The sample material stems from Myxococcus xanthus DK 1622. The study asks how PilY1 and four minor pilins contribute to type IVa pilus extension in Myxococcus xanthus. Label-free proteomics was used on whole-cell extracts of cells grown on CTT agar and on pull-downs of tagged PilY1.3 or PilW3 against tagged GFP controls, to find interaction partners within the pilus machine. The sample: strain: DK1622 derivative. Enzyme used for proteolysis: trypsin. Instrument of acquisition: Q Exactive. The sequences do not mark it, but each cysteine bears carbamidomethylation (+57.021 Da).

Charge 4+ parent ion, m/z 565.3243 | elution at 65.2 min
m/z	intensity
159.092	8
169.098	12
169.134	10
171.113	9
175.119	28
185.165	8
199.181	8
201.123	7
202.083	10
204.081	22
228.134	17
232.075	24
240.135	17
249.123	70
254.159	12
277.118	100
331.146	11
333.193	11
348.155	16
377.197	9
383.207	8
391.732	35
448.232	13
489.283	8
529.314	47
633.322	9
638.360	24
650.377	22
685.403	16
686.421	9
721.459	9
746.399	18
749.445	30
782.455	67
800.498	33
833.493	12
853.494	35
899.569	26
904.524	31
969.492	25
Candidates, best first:
1. RPWPLVIAVEKPAPAGQAAMR | strong
Formula: C103H168N30O25S
Error: +7.2 ppm
Explained intensity: 23%
Backbone bonds with an ion: 8 of 20
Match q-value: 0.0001
Protein: Membrane protein (MXAN_1549, Q1DC22)
Protein positions: 506-526
Neutral mass: 2257.268 Da
Assignments: imm. W (159.092); y1 (175.119); int(APA) (240.135); b2 (254.159); y3 (377.197); y4 (448.232); y6 (633.322); b5 (650.377); b12-NH3++ (685.403); y15-H2O++ (746.399); b6 (749.445); y10 (969.492)